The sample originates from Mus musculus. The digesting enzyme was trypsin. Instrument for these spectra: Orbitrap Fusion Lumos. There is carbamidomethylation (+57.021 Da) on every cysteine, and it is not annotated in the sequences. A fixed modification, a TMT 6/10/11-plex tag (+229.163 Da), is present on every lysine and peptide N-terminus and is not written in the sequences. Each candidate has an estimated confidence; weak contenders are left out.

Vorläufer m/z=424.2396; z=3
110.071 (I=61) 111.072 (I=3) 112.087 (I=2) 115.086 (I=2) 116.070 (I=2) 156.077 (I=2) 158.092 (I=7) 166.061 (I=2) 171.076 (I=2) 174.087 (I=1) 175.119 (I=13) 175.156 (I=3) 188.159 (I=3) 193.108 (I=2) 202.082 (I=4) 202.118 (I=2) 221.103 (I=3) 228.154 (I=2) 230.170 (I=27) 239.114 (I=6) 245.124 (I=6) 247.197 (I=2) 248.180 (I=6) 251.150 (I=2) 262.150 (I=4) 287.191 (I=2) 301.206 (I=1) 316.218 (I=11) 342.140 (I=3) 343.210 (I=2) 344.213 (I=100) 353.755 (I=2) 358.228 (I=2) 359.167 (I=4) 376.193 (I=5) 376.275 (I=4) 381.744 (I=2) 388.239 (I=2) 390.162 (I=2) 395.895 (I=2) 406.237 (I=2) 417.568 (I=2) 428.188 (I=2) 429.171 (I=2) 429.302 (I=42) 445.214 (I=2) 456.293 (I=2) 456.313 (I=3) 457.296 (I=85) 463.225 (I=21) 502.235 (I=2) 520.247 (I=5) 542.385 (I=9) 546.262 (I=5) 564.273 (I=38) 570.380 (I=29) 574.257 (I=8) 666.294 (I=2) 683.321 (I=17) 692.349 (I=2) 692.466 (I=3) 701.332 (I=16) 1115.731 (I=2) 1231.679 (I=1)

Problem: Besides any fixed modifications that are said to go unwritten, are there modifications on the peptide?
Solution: The answer is no.

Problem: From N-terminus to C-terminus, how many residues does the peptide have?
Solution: Residues: 9.

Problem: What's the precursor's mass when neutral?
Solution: 1269.697 Da, where the mass equals 3 times (m/z − 1.00728).

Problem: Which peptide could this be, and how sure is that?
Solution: {"NLIHTSNSR": "99%"}

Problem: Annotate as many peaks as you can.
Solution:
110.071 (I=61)[Imm-H] 111.072 (I=3)[unknown] 112.087 (I=2)[Imm-R-NH3] 115.086 (I=2)[unknown] 116.070 (I=2)[unknown] 156.077 (I=2)[unknown] 158.092 (I=7)[y1-NH3] 166.061 (I=2)[unknown] 171.076 (I=2)[unknown] 174.087 (I=1)[internal-SN-CO] 175.119 (I=13)[y1] 175.156 (I=3)[unknown] 188.159 (I=3)[unknown] 193.108 (I=2)[unknown] 202.082 (I=4)[internal-SN] 202.118 (I=2)[unknown] 221.103 (I=3)[internal-HT-H2O] 228.154 (I=2)[unknown] 230.170 (I=27)[intact tag] 239.114 (I=6)[internal-HT] 245.124 (I=6)[y2-NH3] 247.197 (I=2)[unknown] 248.180 (I=6)[unknown] 251.150 (I=2)[internal-IH] 262.150 (I=4)[y2] 287.191 (I=2)[unknown] 301.206 (I=1)[unknown] 316.218 (I=11)[a1] 342.140 (I=3)[unknown] 343.210 (I=2)[unknown] 344.213 (I=100)[b1] 353.755 (I=2)[unknown] 358.228 (I=2)[unknown] 359.167 (I=4)[y3-NH3] 376.193 (I=5)[y3] 376.275 (I=4)[unknown] 381.744 (I=2)[unknown] 388.239 (I=2)[unknown] 390.162 (I=2)[internal-TSNS] 395.895 (I=2)[unknown] 406.237 (I=2)[unknown] 417.568 (I=2)[unknown] 428.188 (I=2)[unknown] 429.171 (I=2)[unknown] 429.302 (I=42)[a2] 445.214 (I=2)[y4-H2O] 456.293 (I=2)[unknown] 456.313 (I=3)[unknown] 457.296 (I=85)[b2] 463.225 (I=21)[y4] 502.235 (I=2)[unknown] 520.247 (I=5)[unknown] 542.385 (I=9)[a3] 546.262 (I=5)[y5-H2O] 564.273 (I=38)[y5] 570.380 (I=29)[b3] 574.257 (I=8)[unknown] 666.294 (I=2)[unknown] 683.321 (I=17)[y6-H2O] 692.349 (I=2)[unknown] 692.466 (I=3)[unknown] 701.332 (I=16)[y6] 1115.731 (I=2)[unknown] 1231.679 (I=1)[unknown]

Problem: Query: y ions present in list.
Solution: y1, y2, y3, y4, y5 and y6.

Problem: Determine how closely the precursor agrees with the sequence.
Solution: Theoretical m/z 424.2404; mass error -1.8 ppm.